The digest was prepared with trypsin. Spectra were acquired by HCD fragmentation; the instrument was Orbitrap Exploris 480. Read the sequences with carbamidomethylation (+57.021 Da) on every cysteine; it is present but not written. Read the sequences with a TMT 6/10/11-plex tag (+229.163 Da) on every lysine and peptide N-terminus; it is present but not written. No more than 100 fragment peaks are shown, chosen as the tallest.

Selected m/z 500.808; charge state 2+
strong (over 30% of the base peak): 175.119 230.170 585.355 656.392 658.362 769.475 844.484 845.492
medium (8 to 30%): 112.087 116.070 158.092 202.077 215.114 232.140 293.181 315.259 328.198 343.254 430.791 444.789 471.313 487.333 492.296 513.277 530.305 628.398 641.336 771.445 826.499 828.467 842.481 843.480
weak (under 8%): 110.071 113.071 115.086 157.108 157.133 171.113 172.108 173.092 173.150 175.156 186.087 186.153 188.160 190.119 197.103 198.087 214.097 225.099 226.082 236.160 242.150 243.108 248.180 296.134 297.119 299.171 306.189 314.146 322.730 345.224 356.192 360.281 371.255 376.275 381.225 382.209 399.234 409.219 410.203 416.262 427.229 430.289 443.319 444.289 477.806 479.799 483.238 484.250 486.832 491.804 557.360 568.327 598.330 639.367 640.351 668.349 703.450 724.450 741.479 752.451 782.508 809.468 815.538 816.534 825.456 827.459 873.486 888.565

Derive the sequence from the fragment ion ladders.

Precursor record: m/z 500.808 | charge 2+ | neutral mass 999.601 Da.

y ladder, read from the C-terminal end, beginning with water plus a proton (19.018):
y1 175.119: +156.101 = R
y2 232.140: +57.021 = G
y3 345.224: +113.084 = L/I
y4 416.262: +71.038 = A
y5 530.305: +114.043 = N
y6 658.362: +128.057 = Q
Whole peptide (MH+) minus the last y ion: 342.25 = L/I with the terminal +229.16

From a start of one proton (1.007), the b ions read from the N-terminal end:
b1 343.254: +342.247 = L/I with the terminal +229.16
b2 471.313: +128.059 = Q
b3 585.355: +114.042 = N
b4 656.392: +71.037 = A
b5 769.475: +113.083 = L/I
b6 826.499: +57.024 = G
Subtract the last b ion from the whole peptide (MH+, less water): 156.10 = R

IQNALGR, calculated mass 999.603 Da, is the peptide that was matched. The mass differences alone cannot distinguish L from I.

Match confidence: 99%
Fragment annotation:
112.087 imm(R-NH3)
157.108 y1-H2O
158.092 y1-NH3
171.113 LG internal
175.119 y1
186.087 NA internal
215.114 y2-NH3
230.170 whole tag
232.140 y2
242.150 ALG internal
243.108 QN internal
299.171 NAL internal
314.146 QNA internal
315.259 a1
328.198 y3-NH3
343.254 b1
345.224 y3
356.192 NALG internal
399.234 y4-NH3
416.262 y4
427.229 QNAL internal
443.319 a2
471.313 b2
491.804 prec-H2O²⁺
492.296 prec-NH3²⁺
513.277 y5-NH3
530.305 y5
557.360 a3
568.327 b3-NH3
585.355 b3
628.398 a4
639.367 b4-NH3
641.336 y6-NH3
656.392 b4
658.362 y6
741.479 a5
752.451 b5-NH3
769.475 b5
809.468 b6-NH3
826.499 b6